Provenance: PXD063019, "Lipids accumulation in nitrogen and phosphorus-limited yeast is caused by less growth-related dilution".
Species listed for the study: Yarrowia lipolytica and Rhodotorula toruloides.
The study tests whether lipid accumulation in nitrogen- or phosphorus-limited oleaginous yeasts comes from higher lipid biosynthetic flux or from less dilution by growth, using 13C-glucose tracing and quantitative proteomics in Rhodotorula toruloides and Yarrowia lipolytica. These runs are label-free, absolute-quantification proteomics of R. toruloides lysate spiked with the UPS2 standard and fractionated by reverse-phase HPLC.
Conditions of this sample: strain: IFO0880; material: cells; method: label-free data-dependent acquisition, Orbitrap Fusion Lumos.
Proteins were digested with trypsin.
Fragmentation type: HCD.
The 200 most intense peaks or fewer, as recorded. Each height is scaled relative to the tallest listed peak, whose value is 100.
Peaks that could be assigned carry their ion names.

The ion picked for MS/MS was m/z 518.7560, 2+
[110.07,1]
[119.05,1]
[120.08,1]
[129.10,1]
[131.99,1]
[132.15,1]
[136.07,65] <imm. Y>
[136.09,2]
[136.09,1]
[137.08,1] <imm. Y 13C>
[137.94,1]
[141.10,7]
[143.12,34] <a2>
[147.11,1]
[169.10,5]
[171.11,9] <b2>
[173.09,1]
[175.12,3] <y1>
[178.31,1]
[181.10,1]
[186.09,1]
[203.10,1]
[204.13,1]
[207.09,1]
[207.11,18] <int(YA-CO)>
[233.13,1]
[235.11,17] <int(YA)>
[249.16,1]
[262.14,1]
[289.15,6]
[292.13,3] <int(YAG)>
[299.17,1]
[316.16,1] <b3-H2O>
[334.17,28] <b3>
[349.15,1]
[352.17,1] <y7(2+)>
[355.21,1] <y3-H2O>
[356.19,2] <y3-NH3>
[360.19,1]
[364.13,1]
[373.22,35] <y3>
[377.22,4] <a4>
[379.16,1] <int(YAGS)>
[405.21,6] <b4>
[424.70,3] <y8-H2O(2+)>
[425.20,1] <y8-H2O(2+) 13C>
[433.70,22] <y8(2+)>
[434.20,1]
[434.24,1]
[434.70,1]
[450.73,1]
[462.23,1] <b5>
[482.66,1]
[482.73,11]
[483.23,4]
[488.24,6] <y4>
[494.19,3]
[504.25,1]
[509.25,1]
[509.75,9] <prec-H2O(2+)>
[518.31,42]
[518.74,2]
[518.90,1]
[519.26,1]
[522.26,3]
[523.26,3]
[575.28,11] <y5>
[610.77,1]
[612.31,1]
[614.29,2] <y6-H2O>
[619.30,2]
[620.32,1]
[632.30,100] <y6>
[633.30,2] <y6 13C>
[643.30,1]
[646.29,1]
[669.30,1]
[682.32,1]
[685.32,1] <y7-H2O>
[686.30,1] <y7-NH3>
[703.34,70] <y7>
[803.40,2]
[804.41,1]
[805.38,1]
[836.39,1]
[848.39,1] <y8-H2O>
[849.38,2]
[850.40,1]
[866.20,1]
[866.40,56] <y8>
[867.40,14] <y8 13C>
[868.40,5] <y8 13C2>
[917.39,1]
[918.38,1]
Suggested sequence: GIYAGSDPTR (confident, 99%)
Monoisotopic mass: 1035.4985 Da
Mass error: -1.0 ppm
Bond coverage: 7 of 9